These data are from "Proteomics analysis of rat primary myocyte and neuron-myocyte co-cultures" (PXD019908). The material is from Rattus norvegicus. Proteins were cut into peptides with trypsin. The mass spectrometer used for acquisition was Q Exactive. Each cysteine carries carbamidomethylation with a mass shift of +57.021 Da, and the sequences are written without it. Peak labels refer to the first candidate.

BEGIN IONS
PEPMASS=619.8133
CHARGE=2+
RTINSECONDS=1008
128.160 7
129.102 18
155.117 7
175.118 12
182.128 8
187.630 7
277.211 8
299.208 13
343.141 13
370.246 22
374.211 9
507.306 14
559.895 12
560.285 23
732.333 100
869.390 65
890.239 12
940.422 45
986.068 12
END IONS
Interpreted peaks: 175.118 = y1 +R; 374.211 = y3 +AQ; 560.285 = y5 +GE; 732.333 = y7 +GD; 869.390 = y8 +H; 940.422 = y9 +A; 299.208 = b3 +KAV; 370.246 = b4 +A; 507.306 = b5 +H; 182.128 = b2-H2O
Best match: KAVAHGDGEAQR
Conf.: 0.99
PTMs: none
Molecular formula: C50H83N19O18
Error: -3.5 ppm
Explained intensity: 76%
Cleavages seen: 6 of 11
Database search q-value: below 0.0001
Source protein: Fatty acid synthase (Fasn, P12785)
Protein positions: 2109-2120
Taxon: Rattus norvegicus